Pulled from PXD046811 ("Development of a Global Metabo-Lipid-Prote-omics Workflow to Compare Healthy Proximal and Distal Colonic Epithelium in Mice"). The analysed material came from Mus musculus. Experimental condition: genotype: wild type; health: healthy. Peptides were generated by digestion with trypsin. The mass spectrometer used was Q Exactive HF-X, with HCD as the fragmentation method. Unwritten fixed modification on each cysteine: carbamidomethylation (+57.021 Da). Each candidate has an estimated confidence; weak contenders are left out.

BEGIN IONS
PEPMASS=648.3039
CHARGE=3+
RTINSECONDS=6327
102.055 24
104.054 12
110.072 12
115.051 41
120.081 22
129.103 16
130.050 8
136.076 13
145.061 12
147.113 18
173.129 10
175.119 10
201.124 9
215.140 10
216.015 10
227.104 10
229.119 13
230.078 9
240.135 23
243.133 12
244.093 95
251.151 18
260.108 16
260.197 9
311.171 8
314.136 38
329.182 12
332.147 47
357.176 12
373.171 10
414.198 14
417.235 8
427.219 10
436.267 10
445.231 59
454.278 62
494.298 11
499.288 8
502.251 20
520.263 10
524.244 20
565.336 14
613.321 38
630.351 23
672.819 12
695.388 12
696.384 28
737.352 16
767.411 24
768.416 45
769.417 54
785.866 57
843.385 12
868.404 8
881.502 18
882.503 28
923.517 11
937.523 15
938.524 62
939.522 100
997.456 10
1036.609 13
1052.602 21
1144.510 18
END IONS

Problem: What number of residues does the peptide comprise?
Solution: Residues: 17.

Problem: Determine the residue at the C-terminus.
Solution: Arginine, symbol R.

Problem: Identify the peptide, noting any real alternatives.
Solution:
* GSLDPESIFEMMESSKR	0.99

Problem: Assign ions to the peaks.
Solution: {"102.055": "imm E", "104.054": "imm M", "120.081": "imm F", "145.061": "b2", "175.119": "y1", "240.135": "b3-H2O", "373.171": "b4", "672.819": "y11++", "737.352": "y6", "785.866": "y13++", "843.385": "y14++", "868.404": "y7", "997.456": "y8", "1144.510": "y9"}
Likely interfering peptide: GGELGLAMASFLK [z=2] - b2 115.051, y1 147.113, b3 244.093, y2 260.197, b4 357.176, b5 414.198, y4 494.298, y5 565.336, y7 767.411, y9 937.523